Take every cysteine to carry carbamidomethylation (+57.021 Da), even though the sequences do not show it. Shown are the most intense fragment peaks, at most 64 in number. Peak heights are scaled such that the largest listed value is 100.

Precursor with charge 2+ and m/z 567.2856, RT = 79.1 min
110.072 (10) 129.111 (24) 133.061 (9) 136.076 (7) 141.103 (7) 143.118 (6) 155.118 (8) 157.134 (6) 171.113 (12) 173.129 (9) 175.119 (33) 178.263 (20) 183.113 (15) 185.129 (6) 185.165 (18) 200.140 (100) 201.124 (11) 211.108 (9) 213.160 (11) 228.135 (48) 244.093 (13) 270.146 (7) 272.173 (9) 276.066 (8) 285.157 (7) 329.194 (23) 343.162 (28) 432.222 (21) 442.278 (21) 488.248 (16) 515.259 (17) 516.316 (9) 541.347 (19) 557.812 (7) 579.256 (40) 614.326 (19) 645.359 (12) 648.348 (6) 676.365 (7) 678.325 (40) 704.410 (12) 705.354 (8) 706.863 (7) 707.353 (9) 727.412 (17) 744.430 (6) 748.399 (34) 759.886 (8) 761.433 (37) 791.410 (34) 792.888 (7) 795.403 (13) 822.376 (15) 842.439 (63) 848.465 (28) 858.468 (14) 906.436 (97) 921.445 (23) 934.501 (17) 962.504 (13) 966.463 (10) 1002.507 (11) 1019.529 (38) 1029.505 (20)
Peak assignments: 175.119: y1; 185.165: internal LV-CO; 200.140: a2; 211.108: b2-NH3; 213.160: internal LV; 228.135: b2; 343.162: b3; 432.222: y4; 515.259: y5-CH4SO; 579.256: y5; 614.326: y6-CH4SO; 678.325: y6; 727.412: y7-CH4SO; 791.410: y7; 842.439: y8-CH4SO; 906.436: y8; 1019.529: y9
Sequence: NLDLVM(+15.99)GAER
Confidence: secure, 99%
Modified residues: oxidation on M6; Precursor mass error: +1.8 ppm; Intensity explained: 51%; Taxon: Rhizobium etli
Likely co-fragmented peptide: LGNSGYVLGPR/2 at m/z 566.81, with 171.113: b2; 272.173: y2; 285.157: b3; 329.194: y3; 442.278: y4; 541.347: y5; 704.410: y6; 761.433: y7; 848.465: y8; 962.504: y9

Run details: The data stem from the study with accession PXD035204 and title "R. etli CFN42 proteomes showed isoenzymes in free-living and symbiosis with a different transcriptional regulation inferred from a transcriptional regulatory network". Derived from Rhizobium etli CFN 42. Sample details: strain: CFN42; material: free-living cells; setting: free-living culture; time: 6 h growth; medium: minimal medium with ammonium chloride and succinate. The protease here was trypsin. Precursors were fragmented using HCD; instrument: LTQ.